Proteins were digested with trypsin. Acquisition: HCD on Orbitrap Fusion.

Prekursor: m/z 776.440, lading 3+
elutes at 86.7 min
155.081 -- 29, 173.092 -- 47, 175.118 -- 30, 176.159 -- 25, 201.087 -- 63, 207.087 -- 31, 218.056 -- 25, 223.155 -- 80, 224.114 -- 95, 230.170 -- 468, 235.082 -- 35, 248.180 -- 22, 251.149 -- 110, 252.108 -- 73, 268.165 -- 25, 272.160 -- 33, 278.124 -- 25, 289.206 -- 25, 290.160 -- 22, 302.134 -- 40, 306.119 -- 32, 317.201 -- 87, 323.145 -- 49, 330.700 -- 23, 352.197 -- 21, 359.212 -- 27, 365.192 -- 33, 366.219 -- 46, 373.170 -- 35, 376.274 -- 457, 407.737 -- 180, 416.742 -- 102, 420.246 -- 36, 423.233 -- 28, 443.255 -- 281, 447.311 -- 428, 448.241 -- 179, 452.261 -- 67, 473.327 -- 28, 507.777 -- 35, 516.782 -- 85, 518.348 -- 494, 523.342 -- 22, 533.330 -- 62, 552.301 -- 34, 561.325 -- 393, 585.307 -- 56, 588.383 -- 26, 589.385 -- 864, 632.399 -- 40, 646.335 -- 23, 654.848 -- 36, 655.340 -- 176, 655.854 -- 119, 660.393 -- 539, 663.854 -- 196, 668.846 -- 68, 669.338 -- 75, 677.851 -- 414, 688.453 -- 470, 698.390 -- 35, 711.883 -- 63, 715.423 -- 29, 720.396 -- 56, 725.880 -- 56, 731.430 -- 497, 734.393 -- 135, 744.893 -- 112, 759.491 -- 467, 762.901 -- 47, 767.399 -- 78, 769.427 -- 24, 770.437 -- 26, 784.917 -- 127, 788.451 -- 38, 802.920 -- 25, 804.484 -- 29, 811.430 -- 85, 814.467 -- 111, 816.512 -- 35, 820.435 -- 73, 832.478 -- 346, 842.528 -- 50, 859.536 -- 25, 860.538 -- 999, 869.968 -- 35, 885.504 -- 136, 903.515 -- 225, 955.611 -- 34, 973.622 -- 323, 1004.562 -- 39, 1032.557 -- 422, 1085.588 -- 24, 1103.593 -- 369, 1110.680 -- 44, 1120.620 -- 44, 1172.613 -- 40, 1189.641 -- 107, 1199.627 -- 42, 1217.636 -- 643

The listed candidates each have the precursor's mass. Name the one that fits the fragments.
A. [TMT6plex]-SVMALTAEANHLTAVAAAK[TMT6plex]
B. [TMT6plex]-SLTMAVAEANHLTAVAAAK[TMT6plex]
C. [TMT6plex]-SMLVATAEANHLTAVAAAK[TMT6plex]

C, peptide [TMT6plex]-SMLVATAEANHLTAVAAAK[TMT6plex].

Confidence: 0.99
Fragment annotation:
ion	m/z
y1	376.274
y2	447.311
y3	518.348
y4	589.385
y5	688.453
y6	759.491
y7	860.538
y8	973.622
y9	1110.680
b1	317.201
b2	448.241
b3	561.325
b4	660.393
b5	731.430
b6	832.478
b7	903.515
b8	1032.557
b9	1103.593
b10	1217.636
b11^2	677.851
b12^2	734.393
b13^2	784.917
b14^2	820.435
b15^2	869.968
y7-18	842.528
y8-18	955.611
b6-18	814.467
b7-18	885.504
b9-18	1085.588
b10-18	1199.627
b11-18^2	668.846
b11-17^2	669.338
b12-17^2	725.880
b14-18^2	811.430
a1	289.206
a2	420.246
a3	533.330
a4	632.399
a6	804.484
a8	1004.562
a10	1189.641
prec-18^3	770.437
AT-18 internal	155.081
AT internal	173.092
AE internal	201.087
HL-28 internal	223.155
NH-28 internal	224.114
HL internal	251.149
NH internal	252.108
VAT internal	272.160
TAE internal	302.134
ANH internal	323.145
HLT internal	352.197
NHL internal	365.192
ATAE internal	373.170
HLTA internal	423.233
cleaved tag	230.170